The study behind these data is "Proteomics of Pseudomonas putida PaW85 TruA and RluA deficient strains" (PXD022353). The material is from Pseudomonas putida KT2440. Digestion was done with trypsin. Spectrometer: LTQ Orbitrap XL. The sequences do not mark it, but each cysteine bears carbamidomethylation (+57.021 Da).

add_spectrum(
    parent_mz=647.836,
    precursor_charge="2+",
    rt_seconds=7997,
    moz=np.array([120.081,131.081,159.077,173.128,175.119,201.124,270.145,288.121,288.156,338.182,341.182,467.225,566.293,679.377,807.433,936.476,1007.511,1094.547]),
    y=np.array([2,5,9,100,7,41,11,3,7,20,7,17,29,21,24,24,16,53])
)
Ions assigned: 175.119 y(1)+, 338.182 y(2)+, 467.225 y(3)+, 566.293 y(4)+, 679.377 y(5)+, 807.433 y(6)+, 936.476 y(7)+, 1007.511 y(8)+, 1094.547 y(9)+, 201.124 b(2)+, 288.156 b(3)+, 270.145 b(3)-H2O+, 341.182 b(4)-H2O+, 173.128 a(2)+, 131.081 int SA-CO, 159.077 int SA, 288.121 int SAE
Match: SLSAEQIVEYR (confidence 99%)
PTMs: none
Elemental formula: C56H91N15O20
Calculated monoisotopic mass: 1293.6565 Da
Intensity explained: 100%
Bond coverage: 9 of 10
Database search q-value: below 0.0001
Source protein: Histidinol-phosphatase (PP_3157, Q88I44)
Protein positions: 2-12
Protein's organism: Pseudomonas putida
Measured neutral mass: 1293.657 Da
Order not fixed by the main ion series: S1-L2